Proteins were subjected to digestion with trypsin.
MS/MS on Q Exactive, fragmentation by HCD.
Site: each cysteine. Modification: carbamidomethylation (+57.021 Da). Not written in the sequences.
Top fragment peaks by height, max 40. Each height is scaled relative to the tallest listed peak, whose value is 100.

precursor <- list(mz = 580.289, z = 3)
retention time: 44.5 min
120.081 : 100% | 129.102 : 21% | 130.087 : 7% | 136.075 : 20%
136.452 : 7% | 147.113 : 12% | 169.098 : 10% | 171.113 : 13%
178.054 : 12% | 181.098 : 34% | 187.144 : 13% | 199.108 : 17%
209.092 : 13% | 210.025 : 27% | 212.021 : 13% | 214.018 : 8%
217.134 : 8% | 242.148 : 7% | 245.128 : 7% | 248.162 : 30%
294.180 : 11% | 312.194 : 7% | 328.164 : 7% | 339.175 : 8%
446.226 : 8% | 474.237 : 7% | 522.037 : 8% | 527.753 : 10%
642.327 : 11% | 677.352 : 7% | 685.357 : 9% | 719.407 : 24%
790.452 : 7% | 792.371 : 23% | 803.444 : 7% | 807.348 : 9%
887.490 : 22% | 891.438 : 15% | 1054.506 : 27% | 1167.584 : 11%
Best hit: EPFPTIYVDAKDDTK
Reliability: confident, 99%
PTMs: none
Molecular formula: C79H119N17O27
Theoretical neutral mass: 1737.8461 Da
Peak identities:
120.081 : 100% (F immonium) | 129.102 : 21% (y1-H2O) | 130.087 : 7% (y1-NH3) | 136.075 : 20% (Y immonium)
136.452 : 7% (?) | 147.113 : 12% (y1) | 169.098 : 10% (?) | 171.113 : 13% (?)
178.054 : 12% (?) | 181.098 : 34% (?) | 187.144 : 13% (?) | 199.108 : 17% (a2)
209.092 : 13% (b2-H2O) | 210.025 : 27% (?) | 212.021 : 13% (?) | 214.018 : 8% (?)
217.134 : 8% (int. PF-CO) | 242.148 : 7% (?) | 245.128 : 7% (int. PF) | 248.162 : 30% (y2)
294.180 : 11% (int. PTI-H2O) | 312.194 : 7% (int. PTI) | 328.164 : 7% (?) | 339.175 : 8% (y6²⁺)
446.226 : 8% (y8²⁺) | 474.237 : 7% (?) | 522.037 : 8% (?) | 527.753 : 10% (y9²⁺)
642.327 : 11% (?) | 677.352 : 7% (y6) | 685.357 : 9% (b6) | 719.407 : 24% (?)
790.452 : 7% (?) | 792.371 : 23% (y7) | 803.444 : 7% (?) | 807.348 : 9% (?)
887.490 : 22% (?) | 891.438 : 15% (y8) | 1054.506 : 27% (y9) | 1167.584 : 11% (y10)